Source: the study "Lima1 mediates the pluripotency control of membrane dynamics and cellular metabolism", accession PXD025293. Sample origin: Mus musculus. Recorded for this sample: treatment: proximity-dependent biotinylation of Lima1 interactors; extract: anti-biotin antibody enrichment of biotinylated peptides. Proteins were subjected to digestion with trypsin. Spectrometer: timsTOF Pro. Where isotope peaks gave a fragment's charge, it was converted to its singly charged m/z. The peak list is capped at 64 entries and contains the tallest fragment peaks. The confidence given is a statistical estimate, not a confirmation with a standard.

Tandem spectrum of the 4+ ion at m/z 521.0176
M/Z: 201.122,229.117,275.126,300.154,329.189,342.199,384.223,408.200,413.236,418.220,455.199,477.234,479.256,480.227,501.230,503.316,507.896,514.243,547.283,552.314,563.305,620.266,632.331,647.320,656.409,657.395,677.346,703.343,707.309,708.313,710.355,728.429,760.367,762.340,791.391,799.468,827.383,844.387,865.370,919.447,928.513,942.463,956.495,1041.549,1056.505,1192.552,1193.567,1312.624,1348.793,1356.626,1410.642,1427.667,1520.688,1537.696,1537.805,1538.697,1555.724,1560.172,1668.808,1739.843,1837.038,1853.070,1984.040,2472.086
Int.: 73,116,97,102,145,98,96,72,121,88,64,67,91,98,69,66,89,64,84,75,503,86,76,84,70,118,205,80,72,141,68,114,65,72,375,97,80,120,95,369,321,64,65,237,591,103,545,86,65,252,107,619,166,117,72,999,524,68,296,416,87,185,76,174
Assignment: LDLAIQAYHHQNNPHGPR, confident
Backbone bonds with an ion: 13 of 17
Source protein: Gap junction gamma-1 protein (Gjc1, P28229)
Protein's organism: Mus musculus
Assignments: y3 = 329.19, y5 = 563.31, y6 = 677.35, y7 = 791.39, y8 = 919.45, y9 = 1056.51, y10 = 1193.57, y11 = 1356.63, y12 = 1427.67, y13 = 1555.72, y14 = 1668.81, y15 = 1739.84, b2 = 229.12, b3 = 342.20, b4 = 413.24, y12-NH3 = 1410.64, y13-NH3 = 1538.70, a2 = 201.12, internal HH = 275.13, internal DLA = 300.15, internal AIQA = 384.22